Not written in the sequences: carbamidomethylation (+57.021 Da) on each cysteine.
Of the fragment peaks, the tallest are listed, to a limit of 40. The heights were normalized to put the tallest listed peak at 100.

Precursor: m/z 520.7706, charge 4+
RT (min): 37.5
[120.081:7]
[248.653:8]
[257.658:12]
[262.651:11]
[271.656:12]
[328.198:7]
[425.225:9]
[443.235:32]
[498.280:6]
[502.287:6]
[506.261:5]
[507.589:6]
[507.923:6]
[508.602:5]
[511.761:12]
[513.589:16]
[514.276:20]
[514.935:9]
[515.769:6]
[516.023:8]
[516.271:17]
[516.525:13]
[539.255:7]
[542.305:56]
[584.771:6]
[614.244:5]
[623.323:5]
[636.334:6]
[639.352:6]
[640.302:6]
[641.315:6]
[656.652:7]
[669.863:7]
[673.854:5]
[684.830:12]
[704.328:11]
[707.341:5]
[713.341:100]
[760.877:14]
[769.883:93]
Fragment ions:
262.651	b5-H2O++
271.656	b5++
328.198	b6++
425.225	b4-H2O
443.235	b4
513.589	y14+++
514.276	b10++
516.271	precursor-H2O++++
516.525	precursor-H2O++++ M+1
539.255	y5
542.305	b5
584.771	y10++
639.352	b12++
640.302	y6
641.315	y11++
684.830	y12++
704.328	y13-H2O++
713.341	y13++
760.877	y14-H2O++
769.883	y14++
Potential peptides:
- RGQTVLGSIDHLYTGSGYR	99%
Elemental formula: C90H142N28O29
Calculated mass: 2079.0498 Da
Precursor error: +1.7 ppm
Residues the ladder does not order: R1-T4, H11-L12, G15-R19

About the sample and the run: Recorded for this sample: run type: standard. Dissociation method: HCD. No biological sample was used; the peptides were synthesised.